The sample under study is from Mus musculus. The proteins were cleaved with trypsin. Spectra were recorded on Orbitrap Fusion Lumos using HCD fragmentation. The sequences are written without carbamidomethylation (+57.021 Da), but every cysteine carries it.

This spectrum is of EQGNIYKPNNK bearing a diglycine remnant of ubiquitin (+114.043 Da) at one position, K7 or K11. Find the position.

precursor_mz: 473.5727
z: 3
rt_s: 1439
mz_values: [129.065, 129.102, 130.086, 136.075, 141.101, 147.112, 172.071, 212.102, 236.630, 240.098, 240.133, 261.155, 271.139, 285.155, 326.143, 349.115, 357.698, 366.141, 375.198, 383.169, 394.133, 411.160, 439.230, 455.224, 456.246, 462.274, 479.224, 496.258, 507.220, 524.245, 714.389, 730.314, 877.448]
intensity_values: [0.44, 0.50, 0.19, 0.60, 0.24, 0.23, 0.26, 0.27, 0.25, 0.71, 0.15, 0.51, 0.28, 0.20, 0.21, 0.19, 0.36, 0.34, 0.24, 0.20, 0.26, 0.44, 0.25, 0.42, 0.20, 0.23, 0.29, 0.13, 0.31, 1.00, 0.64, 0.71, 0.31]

The site is K7, that is, EQGNIYK[+114.0429]PNNK. The ions y1 at 147.112 and y4++ at 236.630 fit K7 and not K11.

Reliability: 0.99
Assigned peaks:
m/z 147.112: y1
m/z 261.155: y2
m/z 375.198: y3
m/z 236.630: y4++
m/z 714.389: y5
m/z 357.698: y5++
m/z 877.448: y6
m/z 439.230: y6++
m/z 129.102: y1-H2O
m/z 130.086: y1-NH3
m/z 455.224: y4-NH3
m/z 240.098: b2-H2O
m/z 411.160: b4-H2O
m/z 524.245: b5-H2O
m/z 172.071: int(GN)
m/z 212.102: int(PN)
m/z 285.155: int(GNI)
m/z 326.143: int(PNN)
m/z 136.075: Imm-Y